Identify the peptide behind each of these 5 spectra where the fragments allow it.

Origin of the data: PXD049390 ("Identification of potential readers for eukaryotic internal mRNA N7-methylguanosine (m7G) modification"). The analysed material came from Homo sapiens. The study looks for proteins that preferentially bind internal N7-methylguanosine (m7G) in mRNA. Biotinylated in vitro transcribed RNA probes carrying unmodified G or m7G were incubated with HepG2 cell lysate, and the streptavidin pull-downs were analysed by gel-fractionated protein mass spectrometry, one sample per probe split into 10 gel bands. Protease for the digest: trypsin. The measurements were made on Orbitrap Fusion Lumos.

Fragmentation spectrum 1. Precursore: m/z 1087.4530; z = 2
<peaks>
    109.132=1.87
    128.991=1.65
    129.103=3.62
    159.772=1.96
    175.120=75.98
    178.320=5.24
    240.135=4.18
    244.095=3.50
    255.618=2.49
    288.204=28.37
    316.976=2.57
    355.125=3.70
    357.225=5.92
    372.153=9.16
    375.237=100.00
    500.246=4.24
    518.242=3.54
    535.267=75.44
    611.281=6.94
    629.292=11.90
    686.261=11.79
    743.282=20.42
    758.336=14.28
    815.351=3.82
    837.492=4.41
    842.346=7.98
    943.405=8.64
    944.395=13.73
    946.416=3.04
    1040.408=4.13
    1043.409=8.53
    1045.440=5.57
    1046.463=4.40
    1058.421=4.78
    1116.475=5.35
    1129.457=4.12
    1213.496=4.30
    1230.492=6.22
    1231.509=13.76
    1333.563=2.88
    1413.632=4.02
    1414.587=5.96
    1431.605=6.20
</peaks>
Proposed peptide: AGNEKEEGETADTVGC[Trioxidation]C[Carbamidomethyl]SLR
Confidence: 90%
Other possibilities: n/a
Precursor mass error: +0.7 ppm
Measured neutral mass: 2172.891 Da
Order taken from the database: A1-E4
Fragment matches: y1 at 175.120, y2 at 288.204, y3 at 375.237, y4 at 535.267, y5 at 686.261, y6 at 743.282, y7 at 842.346, y8 at 943.405, y9 at 1058.421, y10 at 1129.457, y11 at 1230.492, b4 at 372.153, b5 at 500.246, b6 at 629.292, b7 at 758.336, b8 at 815.351, b9 at 944.395, b10 at 1045.440, b11 at 1116.475, b12 at 1231.509, b14 at 1431.605, y3-H2O at 357.225, y4-NH3 at 518.242, y9-H2O at 1040.408, y19-NH3^2+ at 1043.409, b4-NH3 at 355.125, b6-H2O at 611.281, b12-H2O at 1213.496, b14-H2O at 1413.632, b14-NH3 at 1414.587, int. NE at 244.095

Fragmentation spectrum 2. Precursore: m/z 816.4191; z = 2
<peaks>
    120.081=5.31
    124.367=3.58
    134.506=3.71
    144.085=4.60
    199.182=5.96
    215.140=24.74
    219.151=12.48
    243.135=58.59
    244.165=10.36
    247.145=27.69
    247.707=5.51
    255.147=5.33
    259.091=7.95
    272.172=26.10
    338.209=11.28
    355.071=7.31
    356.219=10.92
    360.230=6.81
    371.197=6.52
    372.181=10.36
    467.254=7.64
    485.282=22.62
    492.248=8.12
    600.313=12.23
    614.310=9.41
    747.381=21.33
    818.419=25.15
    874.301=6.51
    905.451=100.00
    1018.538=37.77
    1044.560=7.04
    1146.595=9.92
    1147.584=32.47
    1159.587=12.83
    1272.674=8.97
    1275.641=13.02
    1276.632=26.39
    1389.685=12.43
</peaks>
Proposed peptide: ELLEQ[Deamidated]ISAFDNVPR
Confidence: 98%
Other possibilities: n/a
Precursor mass error: +2.1 ppm
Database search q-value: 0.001
Measured neutral mass: 1630.824 Da
Order taken from the database: E1-L2, N11-V12, P13-R14
Fragment matches: y2 at 272.172, y4 at 485.282, y5 at 600.313, y6 at 747.381, y7 at 818.419, y8 at 905.451, y9 at 1018.538, y10 at 1147.584, y11 at 1276.632, b2 at 243.135, b3 at 356.219, b5 at 614.310, y2-NH3 at 255.147, b3-H2O at 338.209, b4-H2O at 467.254, a2 at 215.140, int. EQ[Deamidated] at 259.091, Imm-F at 120.081

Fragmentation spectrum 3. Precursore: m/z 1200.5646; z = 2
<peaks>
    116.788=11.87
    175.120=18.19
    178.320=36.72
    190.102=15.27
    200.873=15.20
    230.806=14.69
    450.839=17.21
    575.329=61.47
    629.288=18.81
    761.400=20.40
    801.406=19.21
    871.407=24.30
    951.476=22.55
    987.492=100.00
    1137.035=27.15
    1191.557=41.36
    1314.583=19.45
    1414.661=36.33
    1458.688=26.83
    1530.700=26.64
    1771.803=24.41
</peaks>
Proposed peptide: KGQEADLEAGGEEVPEAN[Deamidated]GSAGKR
Confidence: 90%
Other possibilities: n/a
Precursor mass error: -2.3 ppm
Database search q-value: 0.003
Measured neutral mass: 2399.115 Da
Order taken from the database: K1-D6, L7-E8, G10-E13, P15-E16, A17-N18, G19-K23
Fragment matches: y1 at 175.120, y6 at 575.329, y8 at 761.400, y10 at 987.492, y15 at 1458.688, b6 at 629.288, b8 at 871.407, b13 at 1314.583, parent-H2O^2+ at 1191.557

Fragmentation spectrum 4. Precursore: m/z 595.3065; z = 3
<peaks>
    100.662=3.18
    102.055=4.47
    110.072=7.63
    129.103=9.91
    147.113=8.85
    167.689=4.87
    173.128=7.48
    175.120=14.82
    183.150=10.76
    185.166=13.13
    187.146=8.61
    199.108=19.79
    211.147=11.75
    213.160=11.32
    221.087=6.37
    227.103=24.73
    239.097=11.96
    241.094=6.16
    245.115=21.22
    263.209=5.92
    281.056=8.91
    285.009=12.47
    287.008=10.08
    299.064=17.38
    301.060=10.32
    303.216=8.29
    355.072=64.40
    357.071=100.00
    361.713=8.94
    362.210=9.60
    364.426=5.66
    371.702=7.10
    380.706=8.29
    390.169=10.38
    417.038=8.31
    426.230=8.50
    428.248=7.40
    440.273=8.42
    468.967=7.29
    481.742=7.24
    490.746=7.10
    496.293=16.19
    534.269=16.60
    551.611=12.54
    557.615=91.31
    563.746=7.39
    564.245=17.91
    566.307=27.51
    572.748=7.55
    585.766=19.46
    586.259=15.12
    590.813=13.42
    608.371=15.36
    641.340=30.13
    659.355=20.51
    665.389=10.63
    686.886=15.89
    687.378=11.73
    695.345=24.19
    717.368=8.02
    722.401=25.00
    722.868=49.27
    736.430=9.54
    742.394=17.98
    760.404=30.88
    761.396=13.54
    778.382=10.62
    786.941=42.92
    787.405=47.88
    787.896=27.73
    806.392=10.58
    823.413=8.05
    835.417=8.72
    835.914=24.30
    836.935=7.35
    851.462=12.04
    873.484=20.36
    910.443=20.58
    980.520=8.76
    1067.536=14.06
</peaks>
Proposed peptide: LPEYTLSQ[Deamidated]EGGPAHKR
Confidence: 98%
Other possibilities: n/a
Precursor mass error: +4.3 ppm
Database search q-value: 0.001
Measured neutral mass: 1782.898 Da
Order taken from the database: P12-A13
Fragment matches: y1 at 175.120, y2 at 303.216, y3 at 440.273, y5 at 608.371, y6 at 665.389, y7 at 722.401, y7^2+ at 361.713, y8 at 851.462, y8^2+ at 426.230, y9^2+ at 490.746, y10 at 1067.536, y10^2+ at 534.269, y11^2+ at 590.813, y12^2+ at 641.340, y13^2+ at 722.868, y14^2+ at 787.405, y15^2+ at 835.914, y15^3+ at 557.615, b2 at 211.147, b6 at 717.368, y9-H2O^2+ at 481.742, y14-H2O^2+ at 778.382, a2 at 183.150, int. PEY at 390.169, Imm-E at 102.055, Imm-H at 110.072

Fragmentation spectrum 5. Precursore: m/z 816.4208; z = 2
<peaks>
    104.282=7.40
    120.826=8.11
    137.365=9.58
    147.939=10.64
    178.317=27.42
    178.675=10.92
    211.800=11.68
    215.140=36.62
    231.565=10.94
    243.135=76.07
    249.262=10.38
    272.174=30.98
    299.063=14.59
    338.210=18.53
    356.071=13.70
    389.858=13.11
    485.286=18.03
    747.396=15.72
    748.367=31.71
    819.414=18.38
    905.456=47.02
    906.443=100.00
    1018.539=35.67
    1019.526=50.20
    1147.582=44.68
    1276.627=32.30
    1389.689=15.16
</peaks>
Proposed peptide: ELLEQISAFDN[Deamidated]VPR
Confidence: 25%
Other possibilities: ELLEQ[Deamidated]ISAFDNVPR 20%; other 55%
Measured neutral mass: 1630.827 Da
Fragment matches (first sequence): y2 at 272.174, y6 at 748.367, y7 at 819.414, y8 at 906.443, y9 at 1019.526, y10 at 1147.582, y11 at 1276.627, b2 at 243.135, b3-H2O at 338.210, a2 at 215.140